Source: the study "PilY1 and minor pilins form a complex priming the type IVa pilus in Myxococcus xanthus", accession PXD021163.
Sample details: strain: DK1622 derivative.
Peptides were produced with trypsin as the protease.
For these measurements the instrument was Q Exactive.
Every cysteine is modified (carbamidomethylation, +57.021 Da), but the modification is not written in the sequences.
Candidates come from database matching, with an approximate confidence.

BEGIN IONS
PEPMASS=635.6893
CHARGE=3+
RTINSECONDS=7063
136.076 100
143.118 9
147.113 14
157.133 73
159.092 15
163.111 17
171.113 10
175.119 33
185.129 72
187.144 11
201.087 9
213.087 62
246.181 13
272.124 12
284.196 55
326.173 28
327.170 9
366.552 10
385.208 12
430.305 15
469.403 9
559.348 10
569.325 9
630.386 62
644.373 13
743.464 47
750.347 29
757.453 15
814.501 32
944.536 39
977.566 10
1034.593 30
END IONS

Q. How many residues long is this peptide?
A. 20 residues long.

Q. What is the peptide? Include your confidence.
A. ALVMGASAGLGYAIAEALVK, almost certain

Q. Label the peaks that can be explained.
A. 136.076 immonium Y | 157.133 a2 | 185.129 b2 | 630.386 y6 | 284.196 b3 | 743.464 y7 | 814.501 y8 | 1034.593 y10 | 430.305 y4 | 147.113 y1 | 246.181 y2 | 385.208 internal-AIAE | 272.124 internal-AEA | 977.566 y9 | 171.113 internal-GL | 559.348 y5 | 201.087 internal-AE | 143.118 internal-GL-CO

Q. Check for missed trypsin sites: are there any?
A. It has none.

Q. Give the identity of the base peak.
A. Assignment for m/z 136.076: immonium Y, i.e. the immonium ion of tyrosine.

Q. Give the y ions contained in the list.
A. y1, y2, y4, y5, y6, y7, y8, y9 and y10.